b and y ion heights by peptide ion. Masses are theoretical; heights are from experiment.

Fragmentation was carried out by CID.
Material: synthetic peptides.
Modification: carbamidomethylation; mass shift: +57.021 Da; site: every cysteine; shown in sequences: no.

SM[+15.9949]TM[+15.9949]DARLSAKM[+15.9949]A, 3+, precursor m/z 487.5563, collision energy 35
235.075:9 [b2]|237.090:3 [y2]|336.122:2 [b3]|365.185:1 [y3]|396.723:4 [y7²⁺]|
413.165:3 [b7²⁺]|432.242:85 [y8²⁺]|436.222:3 [y4]|469.707:13 [b8²⁺]|513.223:1 [b9²⁺]|
523.254:2 [y5]|563.273:12 [y10²⁺]|598.185:19 [b5]|612.789:5 [b11²⁺]|613.797:100 [y11²⁺]|
636.339:2 [y6]|686.307:3 [b12²⁺]|687.315:3 [y12²⁺]

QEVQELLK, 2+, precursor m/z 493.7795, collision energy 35
147.113:4 [y1]|258.108:13 [b2]|260.197:6 [y2]|357.177:2 [b3]|365.229:8 [y6²⁺]|
373.281:61 [y3]|429.750:2 [y7²⁺]|485.235:16 [b4]|502.324:100 [y4]|614.278:8 [b5]|
630.382:5 [y5]|727.362:4 [b6]|840.446:4 [b7]|858.493:1 [y7]

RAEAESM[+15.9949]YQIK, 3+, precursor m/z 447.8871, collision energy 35
147.113:15 [y1]|260.197:22 [y2]|276.163:5 [y4²⁺]|322.654:36 [b6²⁺]|349.681:76 [y5²⁺]|
357.188:1 [b3]|388.255:19 [y3]|393.197:2 [y6²⁺]|396.171:100 [b7²⁺]|428.225:4 [b4]|
477.703:12 [b8²⁺]|541.732:40 [b9²⁺]|551.319:86 [y4]|557.268:1 [b5]|593.276:2 [y10²⁺]|
598.274:66 [b10²⁺]|644.300:38 [b6]|698.354:60 [y5]|791.335:5 [b7]|1082.457:1 [b9]

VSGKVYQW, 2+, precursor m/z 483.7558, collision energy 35
186.616:1 [b4²⁺]|187.108:17 [b2]|205.097:39 [y1]|333.156:7 [y2]|372.224:5 [b4]|
381.711:9 [b7²⁺]|390.706:2 [y6²⁺]|434.222:3 [y7²⁺]|471.293:9 [b5]|496.219:3 [y3]|
595.287:2 [y4]|634.356:16 [b6]|723.382:1 [y5]|762.414:100 [b7]|780.404:45 [y6]|
867.436:20 [y7]

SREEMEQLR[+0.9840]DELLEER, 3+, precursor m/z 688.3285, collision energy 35
244.140:3 [b2]|273.648:2 [y4²⁺]|304.162:33 [y2]|330.190:2 [y5²⁺]|373.183:3 [b3]|
381.658:4 [b6²⁺]|433.204:100 [y3]|445.687:12 [b7²⁺]|452.225:2 [y7²⁺]|502.226:51 [b4]|
530.767:18 [y8²⁺]|546.288:87 [y4]|580.772:43 [b9²⁺]|587.309:12 [y9²⁺]|633.266:13 [b5]|
638.285:22 [b10²⁺]|651.338:9 [y10²⁺]|659.372:52 [y5]|702.807:28 [b11²⁺]|715.860:3 [y11²⁺]|
759.349:55 [b12²⁺]|762.309:16 [b6]|781.380:2 [y12²⁺]|788.415:21 [y6]|815.891:71 [b13²⁺]|
880.412:51 [b14²⁺]|890.367:35 [b7]|903.442:96 [y7]|910.423:2 [y14²⁺]|944.933:28 [b15²⁺]|
988.473:1 [y15²⁺]|1003.451:27 [b8]|1060.527:24 [y8]|1160.536:4 [b9]|1173.611:4 [y9]|
1275.563:2 [b10]

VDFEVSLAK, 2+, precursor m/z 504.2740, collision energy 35
215.103:25 [b2]|218.150:2 [y2]|331.234:3 [y3]|362.171:6 [b3]|397.226:19 [y7²⁺]|
418.266:19 [y4]|491.214:10 [b4]|517.334:22 [y5]|590.282:8 [b5]|646.377:20 [y6]|
677.314:1 [b6]|790.398:2 [b7]|793.445:100 [y7]|861.435:4 [b8]|908.472:14 [y8]

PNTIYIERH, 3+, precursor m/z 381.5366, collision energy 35
156.077:56 [y1]|212.103:18 [b2]|221.114:5 [y3²⁺]|277.656:31 [y4²⁺]|312.178:21 [y2]|
313.151:72 [b3]|359.188:56 [y5²⁺]|426.235:34 [b4]|441.220:100 [y3]|466.253:68 [y7²⁺]|
494.267:47 [b8²⁺]|523.275:44 [y8²⁺]|554.305:62 [y4]|589.298:36 [b5]|702.382:3 [b6]|
717.368:30 [y5]|830.452:3 [y6]|831.425:3 [b7]

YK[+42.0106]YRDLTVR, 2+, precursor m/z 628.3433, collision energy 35
274.187:3 [y2]|302.177:3 [y5²⁺]|327.174:2 [b4²⁺]|334.176:13 [b2]|375.235:6 [y3]|
384.687:1 [b5²⁺]|441.229:2 [b6²⁺]|461.759:4 [y7²⁺]|488.319:92 [y4]|491.753:2 [b7²⁺]|
497.239:6 [b3]|541.287:2 [b8²⁺]|546.812:3 [y8²⁺]|603.346:15 [y5]|653.341:6 [b4]|
768.367:100 [b5]|881.452:9 [b6]|922.510:2 [y7]|982.499:14 [b7]|1081.568:35 [b8]

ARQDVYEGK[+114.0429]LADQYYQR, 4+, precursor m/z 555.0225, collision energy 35
175.119:2 [y1]|228.146:2 [b2]|233.624:6 [y3²⁺]|285.653:9 [b5²⁺]|303.178:10 [y2]|
315.156:11 [y4²⁺]|356.204:2 [b3]|367.185:21 [b6²⁺]|379.185:7 [y5²⁺]|431.706:42 [b7²⁺]|
436.698:18 [y6²⁺]|449.233:2 [b11³⁺]|452.562:2 [y10³⁺]|460.217:5 [b8²⁺]|466.241:50 [y3]|
471.231:14 [b4]|472.217:18 [y7²⁺]|487.576:7 [b12³⁺]|495.576:17 [y11³⁺]|528.759:13 [y8²⁺]|
530.262:19 [b13³⁺]|570.299:54 [b5]|581.286:14 [b9²⁺]|582.953:3 [y13³⁺]|584.616:19 [b14³⁺]|
629.304:32 [y4]|637.828:18 [b10²⁺]|638.971:8 [b15³⁺]|649.828:5 [y9²⁺]|663.982:3 [y15³⁺]|
673.347:16 [b11²⁺]|678.339:100 [y10²⁺]|681.657:3 [b16³⁺]|716.015:1 [y16³⁺]|730.860:21 [b12²⁺]|
733.363:28 [b6]|742.860:49 [y11²⁺]|757.363:4 [y5]|794.889:31 [b13²⁺]|824.392:18 [y12²⁺]|
862.405:2 [b7]|872.390:2 [y6]|876.421:7 [b14²⁺]

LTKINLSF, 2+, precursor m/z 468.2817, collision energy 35
166.086:62 [y1]|215.139:26 [b2]|253.118:51 [y2]|342.226:1 [b6²⁺]|343.234:6 [b3]|
366.202:11 [y3]|385.742:38 [b7²⁺]|411.740:1 [y7²⁺]|456.318:9 [b4]|480.245:3 [y4]|
570.361:12 [b5]|593.329:9 [y5]|683.445:59 [b6]|721.424:70 [y6]|770.477:100 [b7]|
822.472:16 [y7]

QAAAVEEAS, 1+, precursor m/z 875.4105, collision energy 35
342.177:3 [b4]|435.172:1 [y4]|441.246:7 [b5]|534.241:1 [y5]|570.288:9 [b6]|
605.278:1 [y6]|676.315:3 [y7]|699.331:30 [b7]|770.368:100 [b8]

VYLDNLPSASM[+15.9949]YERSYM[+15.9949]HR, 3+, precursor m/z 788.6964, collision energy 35
263.139:4 [b2]|376.223:2 [b3]|491.250:2 [b4]|605.293:3 [b5]|696.295:4 [y10²⁺]|
718.377:13 [b6]|731.814:2 [y11²⁺]|775.330:3 [y12²⁺]|823.856:100 [y13²⁺]|880.398:10 [y14²⁺]|
937.420:13 [y15²⁺]|953.438:1 [b16²⁺]|994.933:29 [y16²⁺]|1051.475:52 [y17²⁺]|1095.485:4 [b18²⁺]|
1133.007:1 [y18²⁺]

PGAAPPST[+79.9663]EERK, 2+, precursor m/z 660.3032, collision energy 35
226.119:4 [b3]|297.156:11 [b4]|303.214:1 [y2]|394.208:1 [b5]|432.257:2 [y3]|
463.703:9 [y7²⁺]|512.229:8 [y8²⁺]|547.748:3 [y9²⁺]|561.299:3 [y4]|583.266:2 [y10²⁺]|
587.250:3 [b11²⁺]|611.777:100 [y11²⁺]|829.345:1 [y6]|926.398:5 [y7]|1017.392:1 [b10]|
1023.451:15 [y8]